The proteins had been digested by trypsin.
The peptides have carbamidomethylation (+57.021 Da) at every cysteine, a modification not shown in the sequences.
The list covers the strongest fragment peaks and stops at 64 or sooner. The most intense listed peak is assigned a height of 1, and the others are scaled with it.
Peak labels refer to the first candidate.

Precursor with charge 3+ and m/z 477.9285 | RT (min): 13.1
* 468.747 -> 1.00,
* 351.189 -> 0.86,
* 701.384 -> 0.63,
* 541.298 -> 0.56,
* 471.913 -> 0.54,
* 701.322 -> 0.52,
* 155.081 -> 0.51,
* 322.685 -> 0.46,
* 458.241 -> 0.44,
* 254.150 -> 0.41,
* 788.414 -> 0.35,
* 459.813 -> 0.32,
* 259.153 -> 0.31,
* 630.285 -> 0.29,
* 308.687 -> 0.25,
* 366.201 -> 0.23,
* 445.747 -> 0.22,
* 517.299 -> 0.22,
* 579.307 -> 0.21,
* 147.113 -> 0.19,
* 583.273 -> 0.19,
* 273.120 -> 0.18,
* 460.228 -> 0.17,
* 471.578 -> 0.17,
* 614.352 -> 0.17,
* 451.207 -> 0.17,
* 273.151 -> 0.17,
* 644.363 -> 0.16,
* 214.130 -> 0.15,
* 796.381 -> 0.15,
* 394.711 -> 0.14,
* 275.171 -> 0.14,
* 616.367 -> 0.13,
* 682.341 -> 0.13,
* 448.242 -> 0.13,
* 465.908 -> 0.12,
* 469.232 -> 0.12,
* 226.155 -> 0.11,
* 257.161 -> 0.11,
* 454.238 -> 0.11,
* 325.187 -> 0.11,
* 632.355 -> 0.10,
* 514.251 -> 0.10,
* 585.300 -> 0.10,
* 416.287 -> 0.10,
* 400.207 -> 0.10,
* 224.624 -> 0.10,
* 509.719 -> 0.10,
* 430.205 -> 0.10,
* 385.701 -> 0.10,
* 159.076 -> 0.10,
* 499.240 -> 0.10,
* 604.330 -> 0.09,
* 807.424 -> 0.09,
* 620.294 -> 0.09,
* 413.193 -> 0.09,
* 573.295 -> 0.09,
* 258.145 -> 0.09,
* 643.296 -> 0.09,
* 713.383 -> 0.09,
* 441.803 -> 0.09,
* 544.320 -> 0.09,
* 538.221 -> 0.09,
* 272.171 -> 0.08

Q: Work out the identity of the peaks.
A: y1 (147.11) | b2 (214.13) | b4^2 (224.62) | y2-H2O (257.16) | y2-NH3 (258.15) | y4^2 (259.15) | b5^2 (273.15) | y2 (275.17) | b6^2 (322.69) | b3 (351.19) | b7^2 (366.20) | y7^2 (394.71) | b4 (448.24) | b9^2 (458.24) | y4 (517.30) | y10^2 (541.30) | b11^2 (579.31) | y5 (604.33) | a6 (616.37) | b6 (644.36) | y6 (701.38) | b7-H2O (713.38) | y7 (788.41)

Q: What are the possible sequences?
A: GRHPPVSPSLEQK
Reliability: 0.99
Close rivals: -